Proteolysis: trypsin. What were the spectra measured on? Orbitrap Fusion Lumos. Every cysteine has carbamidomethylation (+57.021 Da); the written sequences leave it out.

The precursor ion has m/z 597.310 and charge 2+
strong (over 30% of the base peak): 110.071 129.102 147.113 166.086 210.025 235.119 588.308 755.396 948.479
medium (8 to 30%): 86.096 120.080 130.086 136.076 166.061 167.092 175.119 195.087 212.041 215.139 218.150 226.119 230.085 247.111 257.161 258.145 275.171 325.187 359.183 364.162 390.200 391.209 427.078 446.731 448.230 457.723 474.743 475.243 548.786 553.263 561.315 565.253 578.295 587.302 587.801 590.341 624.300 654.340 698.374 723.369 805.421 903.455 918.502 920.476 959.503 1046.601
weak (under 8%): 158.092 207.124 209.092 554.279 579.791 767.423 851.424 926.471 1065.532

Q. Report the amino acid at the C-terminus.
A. That is lysine (K).

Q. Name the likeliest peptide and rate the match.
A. PHEVVELDQK
Certainty: 0.99

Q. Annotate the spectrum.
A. imm. L/I = 86.10 | imm. H = 110.07 | y1-H2O = 129.10 | y1-NH3 = 130.09 | y1 = 147.11 | a2 = 207.12 | b2 = 235.12 | y2-H2O = 257.16 | y2-NH3 = 258.15 | y2 = 275.17 | b3 = 364.16 | y3 = 390.20 | y9^2 = 548.79 | prec-H2O^2 = 588.31 | y8 = 959.50

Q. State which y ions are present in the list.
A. y1, y2, y3, y8 and y9.

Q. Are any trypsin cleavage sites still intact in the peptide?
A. No.